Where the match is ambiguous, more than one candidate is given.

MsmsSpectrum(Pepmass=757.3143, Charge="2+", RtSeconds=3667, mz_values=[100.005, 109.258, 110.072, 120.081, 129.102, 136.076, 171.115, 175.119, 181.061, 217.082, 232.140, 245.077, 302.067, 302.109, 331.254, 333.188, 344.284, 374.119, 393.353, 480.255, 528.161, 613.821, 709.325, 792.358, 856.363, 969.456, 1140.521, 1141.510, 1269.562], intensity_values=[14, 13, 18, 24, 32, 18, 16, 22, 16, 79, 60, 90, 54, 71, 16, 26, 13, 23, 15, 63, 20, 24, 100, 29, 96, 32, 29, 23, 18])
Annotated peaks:
y1 +R: 175.119
y2 +G: 232.140
y3 +T: 333.188
y4 +F: 480.255
y6 +ND: 709.325
y7 +M(ox): 856.363
y10 +GNL: 1140.521
y11 +E: 1269.562
b2 +DE: 245.077
b3 +E: 374.119
b5-NH3: 528.161
a2: 217.082
imm. F: 120.081
Likeliest peptide: DEEGNLM(ox)NDFTGR [99%]
Modifications: oxidation on M7; Formula: C60H92N18O26S; Precursor mass error: -0.7 ppm; Share of listed intensity explained: 62%; Cleavages seen: 8 of 12; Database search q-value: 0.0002

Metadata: Sampled organism(s): Arabidopsis thaliana. Sample details: strain: Columbia-0; genotype: wild type. Peptides were generated by digestion with trypsin. Run on Q Exactive HF, fragmented with HCD.